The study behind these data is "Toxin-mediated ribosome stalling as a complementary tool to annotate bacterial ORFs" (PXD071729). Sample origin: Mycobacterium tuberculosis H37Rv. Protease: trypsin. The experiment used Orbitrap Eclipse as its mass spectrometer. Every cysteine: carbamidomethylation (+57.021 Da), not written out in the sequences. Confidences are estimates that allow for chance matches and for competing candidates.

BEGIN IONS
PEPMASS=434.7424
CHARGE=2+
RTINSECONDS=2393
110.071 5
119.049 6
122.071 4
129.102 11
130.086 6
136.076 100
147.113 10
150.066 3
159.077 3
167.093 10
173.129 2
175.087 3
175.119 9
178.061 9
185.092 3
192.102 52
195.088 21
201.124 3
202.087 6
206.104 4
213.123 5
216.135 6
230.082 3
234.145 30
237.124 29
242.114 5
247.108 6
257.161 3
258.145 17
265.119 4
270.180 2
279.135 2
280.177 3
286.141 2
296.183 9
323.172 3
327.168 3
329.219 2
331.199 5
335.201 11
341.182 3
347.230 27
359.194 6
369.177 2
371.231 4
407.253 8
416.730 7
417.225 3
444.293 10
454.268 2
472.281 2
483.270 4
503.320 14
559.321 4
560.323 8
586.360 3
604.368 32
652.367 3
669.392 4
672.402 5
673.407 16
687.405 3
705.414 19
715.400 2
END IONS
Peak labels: 147.113 is y1 +K; 234.145 is y2 +S; 347.230 is y3 +L; 503.320 is y5 +GV; 604.368 is y6 +T; 705.414 is y7 +T; 265.119 is b2 +YT; 129.102 is y1-H2O; 130.086 is y1-NH3; 216.135 is y2-H2O; 329.219 is y3-H2O; 586.360 is y6-H2O; 687.405 is y7-H2O; 247.108 is b2-H2O; 237.124 is a2; 159.077 is TG internal; 173.129 is LS-CO internal; 201.124 is LS internal; 258.145 is TGV internal; 270.180 is GVL internal; 359.194 is TTGV internal; 371.231 is TGVL internal; 136.076 is imm(Y)
Candidates, best first:
* YTTGVLSK (high, 99%)
Chemical formula: C39H65N9O13 | Theoretical neutral mass: 867.4702 Da | Error: +0.1 ppm | Backbone bonds with an ion: 6 of 7 | From protein: Dihydroxy-acid dehydratase (ilvD, P9WKJ5) | Residues: 553-560 | Organism: Mycobacterium tuberculosis | Precursor neutral mass: 867.470 Da | Order not shown by the fragments: G4-V5